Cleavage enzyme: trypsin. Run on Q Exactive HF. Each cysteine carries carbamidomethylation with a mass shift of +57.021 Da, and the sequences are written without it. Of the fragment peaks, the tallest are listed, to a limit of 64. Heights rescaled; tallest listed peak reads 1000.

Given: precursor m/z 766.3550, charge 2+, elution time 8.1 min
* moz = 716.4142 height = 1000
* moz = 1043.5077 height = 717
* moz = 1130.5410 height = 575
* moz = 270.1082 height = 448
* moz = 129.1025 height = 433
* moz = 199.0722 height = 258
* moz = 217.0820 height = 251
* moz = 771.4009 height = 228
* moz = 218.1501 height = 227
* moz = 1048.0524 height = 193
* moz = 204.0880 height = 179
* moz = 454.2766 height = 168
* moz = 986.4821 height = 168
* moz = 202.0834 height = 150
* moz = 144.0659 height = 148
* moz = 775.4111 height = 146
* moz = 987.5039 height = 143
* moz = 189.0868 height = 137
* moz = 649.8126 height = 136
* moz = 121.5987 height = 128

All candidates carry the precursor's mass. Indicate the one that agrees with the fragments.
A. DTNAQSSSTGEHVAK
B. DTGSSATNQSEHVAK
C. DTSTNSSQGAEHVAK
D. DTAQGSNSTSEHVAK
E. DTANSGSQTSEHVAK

E, i.e. DTANSGSQTSEHVAK. A count of matched b and y ions gives 4 for A, 3 for B, 3 for C, 4 for D and 7 for E.

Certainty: 0.99
Marked peaks:
y10 1043.5077
y11 1130.5410
b3-H2O 270.1082
y1-H2O 129.1025
b2-H2O 199.0722
b2 217.0820
y7 771.4009
y2 218.1501
y4 454.2766
y9 986.4821
int NS 202.0834
a2 189.0868